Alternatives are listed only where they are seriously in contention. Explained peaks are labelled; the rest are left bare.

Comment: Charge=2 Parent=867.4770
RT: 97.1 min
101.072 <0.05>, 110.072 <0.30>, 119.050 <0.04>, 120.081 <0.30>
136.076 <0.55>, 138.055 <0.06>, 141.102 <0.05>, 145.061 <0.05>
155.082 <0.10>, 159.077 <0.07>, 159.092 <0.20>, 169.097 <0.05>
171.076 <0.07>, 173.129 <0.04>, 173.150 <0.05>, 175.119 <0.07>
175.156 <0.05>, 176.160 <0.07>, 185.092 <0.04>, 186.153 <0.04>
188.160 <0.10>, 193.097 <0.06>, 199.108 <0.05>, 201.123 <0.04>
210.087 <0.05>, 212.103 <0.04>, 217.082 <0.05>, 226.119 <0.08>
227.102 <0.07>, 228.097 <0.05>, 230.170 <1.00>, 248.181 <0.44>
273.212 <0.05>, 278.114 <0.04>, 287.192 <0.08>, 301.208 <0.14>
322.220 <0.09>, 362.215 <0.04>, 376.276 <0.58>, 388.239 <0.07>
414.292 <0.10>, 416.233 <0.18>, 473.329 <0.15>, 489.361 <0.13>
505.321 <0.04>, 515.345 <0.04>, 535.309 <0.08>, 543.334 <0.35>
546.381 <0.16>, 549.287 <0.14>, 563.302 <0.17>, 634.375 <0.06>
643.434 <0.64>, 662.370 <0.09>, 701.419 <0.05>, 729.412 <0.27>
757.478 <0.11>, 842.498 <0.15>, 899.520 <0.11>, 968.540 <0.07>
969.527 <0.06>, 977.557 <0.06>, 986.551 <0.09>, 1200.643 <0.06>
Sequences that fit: no reliable match
Measured neutral mass: 1732.939 Da

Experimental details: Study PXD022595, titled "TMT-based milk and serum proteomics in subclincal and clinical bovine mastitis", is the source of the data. The material is from Bos taurus. Experimental condition: material: serum. enzyme=trypsin. Recorded on Q Exactive.